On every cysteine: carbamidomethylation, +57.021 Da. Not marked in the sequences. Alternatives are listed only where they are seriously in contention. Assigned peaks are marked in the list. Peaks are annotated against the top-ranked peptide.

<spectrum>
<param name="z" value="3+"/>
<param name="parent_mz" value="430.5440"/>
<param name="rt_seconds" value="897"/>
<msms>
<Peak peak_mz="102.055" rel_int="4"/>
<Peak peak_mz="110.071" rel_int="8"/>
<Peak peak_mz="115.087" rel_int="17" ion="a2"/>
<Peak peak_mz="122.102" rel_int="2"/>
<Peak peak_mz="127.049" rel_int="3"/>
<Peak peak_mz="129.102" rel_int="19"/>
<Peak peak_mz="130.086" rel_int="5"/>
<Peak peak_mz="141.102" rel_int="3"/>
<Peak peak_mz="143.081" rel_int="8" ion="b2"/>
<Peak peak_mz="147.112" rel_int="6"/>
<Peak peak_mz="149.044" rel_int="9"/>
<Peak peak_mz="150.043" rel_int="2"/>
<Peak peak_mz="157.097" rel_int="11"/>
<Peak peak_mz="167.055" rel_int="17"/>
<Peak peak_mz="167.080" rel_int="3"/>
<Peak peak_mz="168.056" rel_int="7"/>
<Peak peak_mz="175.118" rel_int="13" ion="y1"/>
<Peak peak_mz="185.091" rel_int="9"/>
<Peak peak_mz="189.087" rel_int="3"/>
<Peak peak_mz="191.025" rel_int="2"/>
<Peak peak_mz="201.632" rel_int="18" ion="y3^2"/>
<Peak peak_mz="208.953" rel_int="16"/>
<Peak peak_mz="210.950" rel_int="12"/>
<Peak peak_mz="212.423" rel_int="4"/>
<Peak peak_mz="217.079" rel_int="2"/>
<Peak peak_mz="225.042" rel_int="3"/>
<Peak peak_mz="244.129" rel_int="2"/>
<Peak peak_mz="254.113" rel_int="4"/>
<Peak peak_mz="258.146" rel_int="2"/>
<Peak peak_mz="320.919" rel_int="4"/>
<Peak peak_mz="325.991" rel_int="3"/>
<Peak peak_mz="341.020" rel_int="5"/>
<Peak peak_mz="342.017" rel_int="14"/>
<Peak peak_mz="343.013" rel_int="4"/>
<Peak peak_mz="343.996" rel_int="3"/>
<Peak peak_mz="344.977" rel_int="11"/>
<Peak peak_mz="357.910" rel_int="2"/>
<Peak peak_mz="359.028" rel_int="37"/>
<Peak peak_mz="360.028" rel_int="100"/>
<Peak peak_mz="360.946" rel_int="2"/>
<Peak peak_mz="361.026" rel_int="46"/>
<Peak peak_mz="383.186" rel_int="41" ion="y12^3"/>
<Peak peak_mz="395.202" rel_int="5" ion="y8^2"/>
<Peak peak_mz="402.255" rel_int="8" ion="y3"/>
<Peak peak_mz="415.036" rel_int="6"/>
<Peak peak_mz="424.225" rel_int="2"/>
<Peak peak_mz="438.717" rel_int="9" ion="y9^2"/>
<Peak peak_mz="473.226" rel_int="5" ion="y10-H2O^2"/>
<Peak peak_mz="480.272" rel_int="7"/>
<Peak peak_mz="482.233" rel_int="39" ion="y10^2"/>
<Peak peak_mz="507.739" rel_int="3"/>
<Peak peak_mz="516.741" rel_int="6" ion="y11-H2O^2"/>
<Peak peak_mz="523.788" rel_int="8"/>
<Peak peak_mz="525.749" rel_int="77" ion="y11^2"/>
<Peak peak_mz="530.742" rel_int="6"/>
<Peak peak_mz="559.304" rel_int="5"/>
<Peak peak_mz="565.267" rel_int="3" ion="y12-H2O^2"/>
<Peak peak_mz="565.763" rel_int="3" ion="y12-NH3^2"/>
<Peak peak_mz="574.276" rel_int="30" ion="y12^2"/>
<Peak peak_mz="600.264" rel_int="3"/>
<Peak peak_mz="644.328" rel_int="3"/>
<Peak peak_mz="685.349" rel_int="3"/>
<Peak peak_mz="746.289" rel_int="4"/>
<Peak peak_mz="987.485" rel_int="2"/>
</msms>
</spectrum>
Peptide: AAPSSSSGAGDARR, probability 0.99
PTMs: none
Formula: C49H84N20O21
Theoretical neutral mass: 1288.6120 Da
Explained intensity: 39%
Bond coverage: 7 of 13
Protein match: Lysophosphatidylcholine acyltransferase 1 (Lpcat1, Q3TFD2)
Protein positions: 10-23
Precursor neutral mass: 1288.610 Da

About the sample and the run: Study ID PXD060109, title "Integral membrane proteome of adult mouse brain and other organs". The sample comes from Mus musculus. Sample details: genotype: wild type; material: spleen; extract: integral membrane fraction (carbonate-extracted); time: adult. Proteins were cut into peptides with trypsin.